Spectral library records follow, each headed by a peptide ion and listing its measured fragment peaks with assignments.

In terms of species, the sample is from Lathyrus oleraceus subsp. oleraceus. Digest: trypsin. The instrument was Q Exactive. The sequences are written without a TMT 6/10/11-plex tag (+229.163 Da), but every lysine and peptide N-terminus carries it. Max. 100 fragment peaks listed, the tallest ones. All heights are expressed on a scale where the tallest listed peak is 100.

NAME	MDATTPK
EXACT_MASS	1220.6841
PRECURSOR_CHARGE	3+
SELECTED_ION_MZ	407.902
mass/charge  rel_int  assignment
120.081  3.0
139.087  5.1
173.150  3.2
175.119  3.6
181.109  2.0
185.092  6.1
186.153  2.8
225.135  1.4
230.170  38.9  tag ion
236.139  1.4
247.197  1.1
248.181  1.4
253.250  54.9
255.250  38.9
257.259  19.0
259.265  12.4
273.212  3.7
281.124  1.6
298.191  1.3
304.161  1.7
313.243  1.8
318.212  1.4
331.255  1.6
333.215  5.9  a1
344.213  3.0
359.249  1.4  y1-NH3
361.210  13.4  b1
375.272  1.7
376.275  64.4  y1
378.237  1.9
379.315  1.7
386.260  2.0
403.250  2.1
404.252  4.9
431.245  2.3  y6(2+)
472.326  1.8
473.329  99.3  y2
474.220  1.1
476.238  100.0  b2
499.343  3.5
514.261  1.0
519.280  7.8  a3
547.275  27.7  b3
574.375  1.1  y3
602.318  3.0
604.295  7.6
612.299  1.5
620.327  8.2  a4
630.312  39.5  b4-H2O
637.412  2.5
639.403  5.1
648.323  8.6  b4
685.355  2.5
721.377  1.3
731.360  3.5  b5-H2O
782.405  1.1
949.456  3.0
Conf.: 98%

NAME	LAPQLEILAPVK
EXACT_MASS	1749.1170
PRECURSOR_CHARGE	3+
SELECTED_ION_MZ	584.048
mass/charge  rel_int  assignment
110.072  12.4
115.087  3.2
120.080  2.2
136.075  8.2
141.102  1.3
155.118  1.4
167.093  1.9
169.097  1.7
169.134  7.7
173.150  2.3
181.097  4.5
182.101  40.8
184.108  4.6
186.153  2.0
197.129  2.8
199.180  1.9
215.139  3.2
226.119  9.6
227.175  1.6
230.170  47.3  tag ion
243.134  8.0
247.075  1.4
248.181  5.3
253.248  48.3
255.254  46.9
257.260  26.0
259.264  25.8
263.175  1.5
266.185  5.7
301.244  1.5
306.207  2.6
313.243  3.4
315.260  5.8  a1
317.202  8.2
319.218  8.2
321.218  5.7
329.239  1.3
331.218  2.7
331.254  1.7
339.202  1.5  PQL internal
343.254  11.7  b1
345.198  1.6
354.236  1.4
355.161  2.2
359.248  1.6  y1-NH3
362.170  1.6
365.200  44.8
375.312  1.6
376.276  54.1  y1
386.260  10.5
386.295  3.3  a2
414.291  46.6  b2
417.281  1.8
430.286  3.2
432.229  3.7
468.246  3.1  PQLE internal
475.270  1.9
475.344  16.9  y2
485.330  1.8
489.362  3.3
503.266  4.6
511.343  8.4  b3
513.325  1.9
527.350  40.1
528.371  8.1
529.356  34.7
531.334  4.7
542.386  2.6
554.386  2.5  y3-H2O
570.389  1.5
572.397  72.7  y3
582.379  3.0
602.371  9.6
611.408  6.3  a4
637.397  4.3
639.402  100.0  b4
643.434  18.1  y4
677.454  1.5
705.451  1.7
710.440  2.7
724.492  7.3  a5
733.412  2.2
752.487  29.3  b5
756.520  5.0  y5
848.358  1.4
848.438  27.4
853.535  7.9  a6
864.500  1.3  b6-NH3
880.521  1.7
881.529  55.6  b6
947.505  3.7
994.616  6.5  b7
1104.637  2.4
1373.772  3.5
1401.762  11.8
1472.843  2.9
1500.833  9.1
1613.914  5.4
1670.938  20.2
1694.635  1.4
Conf.: 99%

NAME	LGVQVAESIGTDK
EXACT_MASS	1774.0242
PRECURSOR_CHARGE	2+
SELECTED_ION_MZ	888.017
mass/charge  rel_int  assignment
110.072  12.7
136.075  6.8
166.061  3.3
167.081  1.8
173.150  6.8
175.086  2.1
175.156  4.0
186.087  4.2
186.153  4.9
188.160  5.9
200.139  7.3
207.124  17.9
211.107  2.3
213.087  3.1
228.134  7.7
229.167  2.2
230.170  100.0  tag ion
235.119  17.5
248.181  11.6
253.248  76.8
255.257  85.9
257.261  75.8
259.267  56.6
273.212  10.1
284.102  3.8
285.155  4.1  GVQ internal
296.150  2.6
299.172  2.0  QVA internal
301.129  4.3
303.178  2.0
306.156  1.9
315.177  3.9
315.259  16.3  a1
317.175  11.5
317.202  1.9
324.145  2.3
343.254  19.8  b1
345.197  49.7
351.311  6.4
375.205  2.3
376.275  43.4  y1
400.275  29.2  b2
402.218  8.9
438.189  2.0
457.297  4.8
471.349  19.3  a3
478.264  4.2
487.308  15.0
491.302  7.9  y2
499.344  26.8  b3
500.263  2.4
515.302  23.8
516.369  4.4
529.273  3.9
532.329  2.1
535.239  3.2
583.412  1.8
592.348  6.5  y3
599.407  10.3  a4
627.402  47.3  b4
649.372  24.8  y4
678.366  35.3
694.363  3.7
698.477  7.9  a5
721.362  2.2
721.410  5.7
722.355  3.8
726.470  17.6  b5
749.403  54.2
762.452  5.9  y5
765.400  4.5
792.409  5.0
793.393  7.6
797.507  15.4  b6
810.418  2.4
846.457  4.4
849.487  14.0  y6
898.554  2.2  a7
919.463  2.8
926.550  14.2  b7
960.520  2.1  y7-H2O
978.528  7.3  y7
983.514  13.4
985.591  3.7  a8
995.573  4.4  b8-H2O
1013.582  11.5  b8
1026.512  4.5
1049.572  11.0  y8
1055.509  1.8
1108.653  2.2  b9-H2O
1126.666  2.2  b9
1148.638  3.0  y9
1259.679  2.6
1399.765  5.1  b12
1432.780  2.7  y12
1616.902  3.5
1617.905  4.7
1620.915  4.3
1758.022  3.8
1775.032  24.0  p
Conf.: 99%

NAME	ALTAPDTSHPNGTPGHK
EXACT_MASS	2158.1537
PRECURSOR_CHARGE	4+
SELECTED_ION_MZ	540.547
mass/charge  rel_int  assignment
110.072  100.0  Imm-H
112.087  2.7
115.087  2.5
116.071  2.4
120.081  3.1
162.103  2.8
167.082  5.3
173.150  3.6
175.119  21.1
186.153  3.1
190.098  2.5
195.087  5.6  GH internal
197.103  3.2  SH-CO internal
201.151  3.4
212.103  11.2  PN internal
213.087  9.7  PD internal
225.098  3.9  SH internal
230.170  58.3  tag ion
234.135  2.8
235.119  3.8  HP internal
247.197  2.2
251.114  2.2
253.248  56.9
255.254  51.3
257.262  33.8
259.266  20.4
269.124  11.7  PNG internal
273.213  9.3  a1
285.682  7.6  y3(2+)
287.135  2.1
292.141  3.0  PGH internal
296.124  4.4
301.207  26.3  b1
310.150  2.1
311.146  5.4
315.193  5.0
325.150  6.7
326.146  2.4  TSH internal
331.151  3.4
335.135  3.1
343.255  3.1
352.162  5.1
359.248  2.1  y1-NH3
369.177  2.7
370.172  5.1  PNGT internal
376.275  64.5  y1
386.297  4.5  a2
404.235  3.5  y6-H2O(2+)
405.308  2.1
414.292  31.8  b2
417.245  2.3
471.313  7.5
487.345  4.4  a3
497.328  16.0  b3-H2O
509.322  4.1
510.230  3.6
510.279  3.2  y8-NH3(2+)
513.335  58.8  y2
515.339  47.2  b3
518.791  4.1  y8(2+)
520.218  3.5
531.288  2.9
538.225  4.4  PDTSH internal
542.349  3.8
550.290  2.8
558.383  9.1  a4
568.366  11.5  b4-H2O
570.356  19.1  y3
586.377  54.2  b4
663.337  3.2
664.337  7.5
667.409  67.2  y4
678.358  2.7
702.364  2.3
717.425  3.1
738.378  3.0
765.391  10.2
798.457  19.9  b6
825.481  3.2  y6
879.429  5.9
899.504  5.3  b7
924.496  2.5
936.454  2.4
950.465  7.6
951.470  35.1
953.478  11.1
958.540  3.2  a8
968.525  8.8  b8-H2O
986.534  15.6  b8
1036.570  3.8  y8
1072.582  2.3
1079.653  12.4
1080.574  19.2
1176.809  2.6
1245.066  2.1
1276.616  2.1
1610.698  2.6
1694.658  4.3
1699.190  2.7
1848.153  3.1
Conf.: 99%

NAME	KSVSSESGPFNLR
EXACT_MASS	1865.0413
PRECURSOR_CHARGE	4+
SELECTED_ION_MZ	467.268
mass/charge  rel_int  assignment
112.087  2.8  Imm-R-NH3
115.087  2.6
117.066  2.1  SG-CO internal
120.081  13.9  Imm-F
145.061  2.1  SG internal
153.066  3.8
155.081  9.8  GP internal
158.092  8.2  y1-NH3
171.076  2.5
175.119  31.4  y1
181.061  5.9
183.113  2.7
189.087  2.3
199.071  5.5
200.139  10.6  NL-CO internal
217.097  2.5
217.133  20.8  PF-CO internal
228.134  6.4  NL internal
230.170  26.7  tag ion
231.133  4.9
245.128  8.6  PF internal
247.197  3.2
248.181  3.5
253.250  49.7
255.256  48.4
257.262  48.3
259.266  39.4
262.118  12.4  FN internal
268.092  2.5
271.176  9.5  y2-NH3
281.160  2.8
286.103  3.0
288.203  12.1  y2
308.160  2.5
311.219  3.7
317.202  2.2
337.232  2.1
351.311  2.1
359.171  12.5  PFN internal
368.192  6.4
372.767  4.1
376.275  2.8
385.219  13.1  y3-NH3
402.246  41.9  y3
413.215  3.1
430.282  3.5
459.799  2.4
472.254  3.6  PFNL internal
473.800  3.5
515.261  3.1
515.819  4.6
517.334  2.5
523.817  2.5
524.320  4.7
532.287  7.0  y4-NH3
538.322  2.5
549.314  100.0  y4
559.432  8.7  a1
587.426  9.5  b1
590.413  2.5
592.837  2.1
629.342  5.2  y5-NH3
646.366  82.1  y5
646.464  23.1  a2
673.475  2.8
674.461  47.9  b2
703.387  24.0  y6
745.530  75.9  a3
763.473  2.5
771.456  3.4
773.526  62.5  b3
774.461  2.5
790.415  11.5  y7
816.570  9.7
832.565  38.6  a4
842.549  34.4  b4-H2O
860.561  89.9  b4
889.585  6.1
891.511  5.2
893.524  5.5
901.586  16.1
911.571  6.7
917.587  7.7
919.508  2.7
919.597  83.4  a5
929.582  49.0  b5-H2O
947.589  81.9  b5
964.620  4.8
1048.640  91.3  a6
1058.623  9.7  b6-H2O
1062.565  2.4
1076.634  77.7  b6
1117.662  12.1
1135.672  22.2  a7
1145.655  35.7  b7-H2O
1163.665  28.7  b7
1174.684  12.1
1192.689  5.6  a8
1202.676  18.1  b8-H2O
1220.686  21.6  b8
Conf.: 99%